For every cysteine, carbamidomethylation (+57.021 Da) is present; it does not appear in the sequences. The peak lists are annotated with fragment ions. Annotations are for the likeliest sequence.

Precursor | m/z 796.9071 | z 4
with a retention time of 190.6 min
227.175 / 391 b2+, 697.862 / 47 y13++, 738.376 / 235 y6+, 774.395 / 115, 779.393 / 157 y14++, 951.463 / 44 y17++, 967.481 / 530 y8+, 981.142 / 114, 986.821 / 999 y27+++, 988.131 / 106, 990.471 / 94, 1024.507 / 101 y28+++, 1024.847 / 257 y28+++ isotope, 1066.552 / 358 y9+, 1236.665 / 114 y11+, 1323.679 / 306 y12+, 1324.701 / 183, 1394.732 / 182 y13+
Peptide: IIGNATDEVKEIESQYASGLVTQGEKYNK (0.90)
Formula: C138H222N36O50; Mass error: +1.8 ppm; Intensity explained: 86%; Cleavages seen: 10 of 28; Protein: DNA-directed RNA polymerase subunit beta' (rpoC, Q88QP1)

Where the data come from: Sample origin: Pseudomonas putida KT2440. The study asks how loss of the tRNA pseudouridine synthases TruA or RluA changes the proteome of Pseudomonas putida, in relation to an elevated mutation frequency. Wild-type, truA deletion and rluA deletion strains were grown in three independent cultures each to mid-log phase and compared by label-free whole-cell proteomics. Recorded for this sample: strain: PaW85 (KT2440 isogenic); material: whole cells; genotype: truA deletion; medium: M9 glucose + casamino acids; time: mid-log phase. The digestion used trypsin. Tandem mass spectra were obtained on LTQ Orbitrap XL.